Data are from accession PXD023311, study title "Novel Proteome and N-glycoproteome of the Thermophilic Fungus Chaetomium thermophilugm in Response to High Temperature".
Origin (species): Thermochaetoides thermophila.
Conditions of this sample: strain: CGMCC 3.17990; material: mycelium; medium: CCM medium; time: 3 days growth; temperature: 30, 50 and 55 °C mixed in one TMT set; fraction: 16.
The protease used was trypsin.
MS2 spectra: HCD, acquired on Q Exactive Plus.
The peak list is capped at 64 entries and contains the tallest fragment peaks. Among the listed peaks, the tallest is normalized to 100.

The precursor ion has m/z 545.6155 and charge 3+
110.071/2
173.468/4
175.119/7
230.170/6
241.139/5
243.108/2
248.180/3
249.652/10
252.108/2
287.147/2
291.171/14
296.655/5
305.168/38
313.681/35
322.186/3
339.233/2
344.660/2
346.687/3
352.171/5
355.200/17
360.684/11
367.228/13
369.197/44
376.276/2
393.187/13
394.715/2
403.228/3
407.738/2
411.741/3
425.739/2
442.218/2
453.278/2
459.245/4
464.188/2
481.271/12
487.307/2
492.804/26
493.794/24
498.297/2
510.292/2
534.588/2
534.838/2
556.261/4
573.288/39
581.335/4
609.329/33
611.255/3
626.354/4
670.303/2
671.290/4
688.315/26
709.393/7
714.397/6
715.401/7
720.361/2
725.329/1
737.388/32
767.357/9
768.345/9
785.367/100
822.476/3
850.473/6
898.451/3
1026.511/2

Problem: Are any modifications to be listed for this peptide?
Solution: Yes. On the peptide: a TMT 6/10/11-plex tag on the N-terminus and deamidation on N7.

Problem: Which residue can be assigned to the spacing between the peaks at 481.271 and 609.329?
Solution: The gap equals 128.058 and corresponds to glutamine (Q), which has a residue mass of 128.059.

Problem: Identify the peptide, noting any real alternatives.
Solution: [+229.1629]-HNQQIPN[+0.9840]NHFR
Confidence: almost certain, 99%

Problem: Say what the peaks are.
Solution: y1 (175.119), y2 (322.186), y3 (459.245), y4 (573.288), y4++ (287.147), y5 (688.315), y5++ (344.660), y6 (785.367), y6++ (393.187), y7 (898.451), y8 (1026.511), b1 (367.228), b2 (481.271), b2++ (241.139), b3 (609.329), b3++ (305.168), b4 (737.388), b4++ (369.197), b5 (850.473), b5++ (425.739), y3-NH3 (442.218), y4-NH3 (556.261), y5-NH3 (671.290), y6-NH3 (768.345), b3-NH3++ (296.655), b4-NH3 (720.361), b4-NH3++ (360.684), a1 (339.233), a2 (453.278), a3 (581.335), a4 (709.393), a5 (822.476), int. NQ (243.108), int. NH (252.108), int. PN[+0.9840]NH (464.188), int. PN[+0.9840]NHF (611.255), immonium H (110.071), cleaved tag (230.170)